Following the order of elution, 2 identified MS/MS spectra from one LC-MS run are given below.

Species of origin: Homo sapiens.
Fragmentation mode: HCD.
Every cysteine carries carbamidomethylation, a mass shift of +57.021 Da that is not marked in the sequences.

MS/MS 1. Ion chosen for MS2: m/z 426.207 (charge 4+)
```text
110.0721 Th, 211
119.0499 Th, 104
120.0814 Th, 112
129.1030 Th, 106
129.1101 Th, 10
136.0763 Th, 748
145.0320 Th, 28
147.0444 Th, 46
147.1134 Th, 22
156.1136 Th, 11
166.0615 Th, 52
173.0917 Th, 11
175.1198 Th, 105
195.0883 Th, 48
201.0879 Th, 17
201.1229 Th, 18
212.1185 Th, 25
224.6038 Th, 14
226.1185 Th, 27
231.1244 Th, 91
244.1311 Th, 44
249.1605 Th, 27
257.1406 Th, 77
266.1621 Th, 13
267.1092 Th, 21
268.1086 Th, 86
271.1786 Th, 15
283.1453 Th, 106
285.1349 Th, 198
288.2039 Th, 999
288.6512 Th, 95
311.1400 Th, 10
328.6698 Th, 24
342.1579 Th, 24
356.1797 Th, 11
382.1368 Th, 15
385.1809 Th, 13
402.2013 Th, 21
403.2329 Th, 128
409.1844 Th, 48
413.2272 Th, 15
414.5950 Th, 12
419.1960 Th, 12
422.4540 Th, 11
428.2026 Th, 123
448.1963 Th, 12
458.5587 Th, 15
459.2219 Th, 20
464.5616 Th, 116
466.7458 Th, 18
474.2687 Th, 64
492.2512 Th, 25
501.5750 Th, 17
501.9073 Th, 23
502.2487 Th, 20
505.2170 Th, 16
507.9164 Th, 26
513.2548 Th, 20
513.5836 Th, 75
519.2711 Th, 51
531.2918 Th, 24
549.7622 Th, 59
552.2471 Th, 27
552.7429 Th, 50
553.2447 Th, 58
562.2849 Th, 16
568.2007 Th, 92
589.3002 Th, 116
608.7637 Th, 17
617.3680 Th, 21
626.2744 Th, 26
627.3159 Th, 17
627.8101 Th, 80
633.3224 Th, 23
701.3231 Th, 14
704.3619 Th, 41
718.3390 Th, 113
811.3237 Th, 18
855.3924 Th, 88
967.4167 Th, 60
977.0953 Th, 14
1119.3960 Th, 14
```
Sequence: YFHGVN[Deamidated]KHEDADIR
How sure: 99%
Next best: -
Fragment assignments:
- 110.0721: H immonium
- 120.0814: F immonium
- 136.0763: Y immonium
- 175.1198: y1
- 195.0883: int HG
- 224.6038: b3^2
- 244.1311: int N[Deamidated]K
- 257.1406: int FH-28
- 266.1621: int KH
- 267.1092: int HE
- 271.1786: y2-17
- 283.1453: b7^3
- 285.1349: int FH
- 288.2039: y2
- 311.1400: b2
- 342.1579: int FHG
- 382.1368: int HED
- 403.2329: y3
- 409.1844: int HGVN[Deamidated]
- 419.1960: y7-18^2
- 428.2026: y7^2
- 448.1963: b3
- 464.5616: y12^3
- 474.2687: y4
- 492.2512: y8^2
- 505.2170: b4
- 513.5836: y13^3
- 549.7622: y9^2
- 589.3002: y5
- 627.8101: y11^2
- 718.3390: y6
- 855.3924: y7

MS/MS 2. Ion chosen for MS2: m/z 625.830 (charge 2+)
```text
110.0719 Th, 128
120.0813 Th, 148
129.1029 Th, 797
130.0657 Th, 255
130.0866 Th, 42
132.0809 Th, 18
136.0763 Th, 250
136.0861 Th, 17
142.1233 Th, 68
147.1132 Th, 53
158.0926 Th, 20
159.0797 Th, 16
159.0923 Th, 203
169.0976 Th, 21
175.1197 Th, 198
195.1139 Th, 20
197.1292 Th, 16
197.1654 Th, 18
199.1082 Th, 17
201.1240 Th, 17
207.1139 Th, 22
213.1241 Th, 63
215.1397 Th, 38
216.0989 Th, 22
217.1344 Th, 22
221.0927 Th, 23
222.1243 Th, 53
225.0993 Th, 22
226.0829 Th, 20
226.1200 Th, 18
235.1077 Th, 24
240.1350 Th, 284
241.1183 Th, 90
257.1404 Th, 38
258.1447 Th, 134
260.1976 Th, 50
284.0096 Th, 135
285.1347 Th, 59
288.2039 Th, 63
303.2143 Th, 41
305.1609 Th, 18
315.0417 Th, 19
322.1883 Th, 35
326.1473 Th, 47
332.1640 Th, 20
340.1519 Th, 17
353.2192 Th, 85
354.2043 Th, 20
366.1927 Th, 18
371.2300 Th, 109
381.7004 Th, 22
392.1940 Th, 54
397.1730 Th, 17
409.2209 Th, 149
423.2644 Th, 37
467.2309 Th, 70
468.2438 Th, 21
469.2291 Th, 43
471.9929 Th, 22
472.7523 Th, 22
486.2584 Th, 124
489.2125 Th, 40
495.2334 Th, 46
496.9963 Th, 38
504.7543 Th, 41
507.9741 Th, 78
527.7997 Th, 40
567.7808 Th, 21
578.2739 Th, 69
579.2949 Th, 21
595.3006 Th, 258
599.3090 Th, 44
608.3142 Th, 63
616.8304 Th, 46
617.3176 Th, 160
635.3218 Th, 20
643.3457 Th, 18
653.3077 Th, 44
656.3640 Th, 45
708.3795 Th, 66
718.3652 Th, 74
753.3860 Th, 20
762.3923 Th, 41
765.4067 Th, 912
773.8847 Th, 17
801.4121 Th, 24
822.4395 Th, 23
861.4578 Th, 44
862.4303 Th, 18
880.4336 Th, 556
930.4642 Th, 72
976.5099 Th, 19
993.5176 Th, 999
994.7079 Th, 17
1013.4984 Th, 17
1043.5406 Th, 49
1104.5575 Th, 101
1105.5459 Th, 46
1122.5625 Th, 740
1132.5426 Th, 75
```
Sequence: KELDGLWSFR
How sure: 90%
Next best: -
Fragment assignments:
- 120.0813: F immonium
- 158.0926: y1-17
- 159.0923: W immonium
- 175.1197: y1
- 207.1139: int SF-28
- 235.1077: int SF
- 240.1350: b2-18
- 241.1183: b2-17
- 258.1447: b2
- 305.1609: y2-17
- 322.1883: y2
- 353.2192: b3-18
- 354.2043: b3-17
- 371.2300: b3
- 392.1940: y3-17
- 409.2209: y3
- 468.2438: b4-18
- 469.2291: b4-17
- 486.2584: b4
- 578.2739: y4-17
- 595.3006: y4
- 616.8304: p-18^2
- 617.3176: p-17^2
- 656.3640: b6
- 708.3795: y5
- 765.4067: y6
- 862.4303: y7-18
- 880.4336: y7
- 993.5176: y8
- 1104.5575: y9-18
- 1122.5625: y9